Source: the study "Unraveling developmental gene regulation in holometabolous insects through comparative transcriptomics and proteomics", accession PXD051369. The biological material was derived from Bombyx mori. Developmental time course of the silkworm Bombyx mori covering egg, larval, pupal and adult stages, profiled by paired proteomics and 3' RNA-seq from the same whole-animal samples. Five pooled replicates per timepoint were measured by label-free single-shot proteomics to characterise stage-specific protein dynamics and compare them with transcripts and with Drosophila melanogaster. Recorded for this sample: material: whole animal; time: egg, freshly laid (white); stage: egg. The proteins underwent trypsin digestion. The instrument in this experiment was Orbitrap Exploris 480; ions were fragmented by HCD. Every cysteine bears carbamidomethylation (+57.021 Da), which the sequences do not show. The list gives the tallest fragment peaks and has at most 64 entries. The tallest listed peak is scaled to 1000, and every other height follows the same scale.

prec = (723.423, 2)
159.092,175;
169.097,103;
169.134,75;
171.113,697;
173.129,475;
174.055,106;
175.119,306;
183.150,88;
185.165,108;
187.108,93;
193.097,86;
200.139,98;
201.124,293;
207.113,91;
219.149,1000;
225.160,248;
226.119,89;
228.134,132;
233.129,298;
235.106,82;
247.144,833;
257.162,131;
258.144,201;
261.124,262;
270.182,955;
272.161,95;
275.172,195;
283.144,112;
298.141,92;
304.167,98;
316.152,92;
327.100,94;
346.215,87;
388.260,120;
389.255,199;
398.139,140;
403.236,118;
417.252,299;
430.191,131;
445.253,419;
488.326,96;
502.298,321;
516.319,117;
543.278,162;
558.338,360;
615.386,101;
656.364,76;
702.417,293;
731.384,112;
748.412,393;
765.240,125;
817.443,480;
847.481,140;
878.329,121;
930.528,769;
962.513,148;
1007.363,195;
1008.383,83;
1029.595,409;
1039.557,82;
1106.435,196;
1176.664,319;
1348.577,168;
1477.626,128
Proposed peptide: GIVFVIDSINIQK, probability 99%
Monoisotopic mass: 1444.8290 Da
Cleavages seen: 10 of 12
Source protein: Signal recognition particle receptor subunit beta (778523, Q0N2R6)
Residues: 118-130
Organism: Bombyx mori
Stretches of unproven order: G1-I2, Q12-K13
Annotated peaks: 275.172 y_2 | 388.260 y_3 | 502.298 y_4 | 615.386 y_5 | 702.417 y_6 | 817.443 y_7 | 930.528 y_8 | 1029.595 y_9 | 1176.664 y_10 | 171.113 b_2 | 270.182 b_3 | 417.252 b_4 | 516.319 b_5 | 257.162 y_2-18 | 258.144 y_2-17 | 389.255 a_4 | 488.326 a_5 | 298.141 internal IDS-18 | 316.152 internal IDS | 346.215 internal VFV | 430.191 internal DSIN